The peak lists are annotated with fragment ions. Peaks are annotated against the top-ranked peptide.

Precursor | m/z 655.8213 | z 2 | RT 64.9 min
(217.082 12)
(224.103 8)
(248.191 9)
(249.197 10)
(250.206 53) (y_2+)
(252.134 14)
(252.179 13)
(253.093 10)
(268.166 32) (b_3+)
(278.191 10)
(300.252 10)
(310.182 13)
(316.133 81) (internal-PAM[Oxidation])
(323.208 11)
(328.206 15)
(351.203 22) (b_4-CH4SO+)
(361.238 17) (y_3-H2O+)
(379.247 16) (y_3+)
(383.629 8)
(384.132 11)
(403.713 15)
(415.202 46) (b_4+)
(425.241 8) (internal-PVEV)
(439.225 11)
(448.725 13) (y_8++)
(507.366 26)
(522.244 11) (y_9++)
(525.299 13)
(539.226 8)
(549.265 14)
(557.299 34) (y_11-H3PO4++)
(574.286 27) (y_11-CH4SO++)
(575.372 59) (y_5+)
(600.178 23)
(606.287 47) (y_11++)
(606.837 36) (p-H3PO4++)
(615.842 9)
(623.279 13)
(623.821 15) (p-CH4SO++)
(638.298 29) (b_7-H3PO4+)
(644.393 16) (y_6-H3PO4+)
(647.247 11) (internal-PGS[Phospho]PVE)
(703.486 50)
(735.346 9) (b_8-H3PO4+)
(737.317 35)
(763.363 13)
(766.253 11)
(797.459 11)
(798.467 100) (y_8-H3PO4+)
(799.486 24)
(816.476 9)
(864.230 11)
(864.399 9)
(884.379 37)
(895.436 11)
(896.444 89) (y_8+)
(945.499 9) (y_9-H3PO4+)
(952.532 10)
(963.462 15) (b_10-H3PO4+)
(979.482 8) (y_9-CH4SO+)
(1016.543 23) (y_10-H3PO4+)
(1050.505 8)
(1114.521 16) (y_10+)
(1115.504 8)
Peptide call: VPAM[Oxidation]PGS[Phospho]PVEVK[Label:2H(4)] (confident, 99%)
Elemental formula: C54H88[2H]4N13O20PS
Calculated mass: 1309.6291 Da
Mass error: -0.8 ppm
Share of listed intensity explained: 61%
From protein: Protein CBFA2T2 (CBFA2T2, O43439)
Protein positions: 27-38
Species: Homo sapiens
Stretches of unproven order: P5-S7, P8-V9, V11-K12

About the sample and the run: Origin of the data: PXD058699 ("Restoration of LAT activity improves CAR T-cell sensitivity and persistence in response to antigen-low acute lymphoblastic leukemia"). This one is from Homo sapiens. The sample: strain: Jurkat (CD22BBz CAR clone) co-incubated with NALM6; material: cells; time: 15 min co-incubation; extract: phosphopeptides (TiO2 and Fe-NTA enrichment); fraction: high pH fraction 5. The digestion used trypsin. Note that the data were acquired on Q Exactive HF-X with HCD fragmentation.